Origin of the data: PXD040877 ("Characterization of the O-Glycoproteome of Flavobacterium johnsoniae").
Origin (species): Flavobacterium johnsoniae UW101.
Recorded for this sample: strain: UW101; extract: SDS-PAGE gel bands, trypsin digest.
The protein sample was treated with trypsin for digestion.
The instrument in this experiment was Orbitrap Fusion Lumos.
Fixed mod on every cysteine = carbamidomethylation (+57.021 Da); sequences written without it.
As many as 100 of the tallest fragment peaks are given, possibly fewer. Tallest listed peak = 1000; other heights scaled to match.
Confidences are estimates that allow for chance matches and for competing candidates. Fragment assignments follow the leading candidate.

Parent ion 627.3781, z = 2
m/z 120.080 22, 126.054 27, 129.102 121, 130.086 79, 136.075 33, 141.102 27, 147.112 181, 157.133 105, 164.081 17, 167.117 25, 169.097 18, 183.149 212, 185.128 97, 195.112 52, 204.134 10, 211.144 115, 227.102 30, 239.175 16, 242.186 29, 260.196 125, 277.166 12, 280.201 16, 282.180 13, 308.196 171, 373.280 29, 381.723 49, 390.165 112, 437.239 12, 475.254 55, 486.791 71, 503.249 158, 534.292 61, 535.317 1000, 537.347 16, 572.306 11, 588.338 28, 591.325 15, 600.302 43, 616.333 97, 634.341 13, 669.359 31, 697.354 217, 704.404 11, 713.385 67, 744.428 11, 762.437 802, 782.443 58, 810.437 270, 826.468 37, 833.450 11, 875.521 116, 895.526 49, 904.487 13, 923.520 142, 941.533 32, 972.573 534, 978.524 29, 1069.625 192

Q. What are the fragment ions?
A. 535.317 = y9++ | 762.437 = y6 | 972.573 = y8 | 697.354 = internal PPIPEY | 183.149 = internal PI-CO | 1069.625 = y9 | 147.112 = y1 | 308.196 = internal PPI | 503.249 = internal IPEY | 260.196 = y2 | 129.102 = y1-H2O | 875.521 = y7 | 211.144 = internal PI | 390.165 = internal PEY | 157.133 = a2 | 185.128 = b2 | 616.333 = internal PEYIL | 130.086 = y1-NH3 | 486.791 = y8++ | 713.385 = internal PIPEYI | 534.292 = internal PPIPE | 195.112 = internal PP | 381.723 = y6++ | 600.302 = internal PIPEY | 136.075 = immonium Y | 227.102 = internal PE | 373.280 = y3 | 242.186 = y2-H2O | 141.102 = internal AP-CO | 167.117 = b2-H2O | 169.097 = internal AP | 282.180 = b3 | 437.239 = internal PIPE | 744.428 = y6-H2O

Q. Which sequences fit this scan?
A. {"IAPPIPEYILK": "99%"}

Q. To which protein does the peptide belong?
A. histidine kinase (Fjoh_0937, A5FLF8), residues 100 to 110.

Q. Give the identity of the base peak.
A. What appears at m/z 535.317 is y9++, namely the last 9 residues (PPIPEYILK), charge 2+.

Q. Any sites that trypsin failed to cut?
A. Zero.

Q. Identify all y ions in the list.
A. y1, y2, y3, y6, y7, y8 and y9.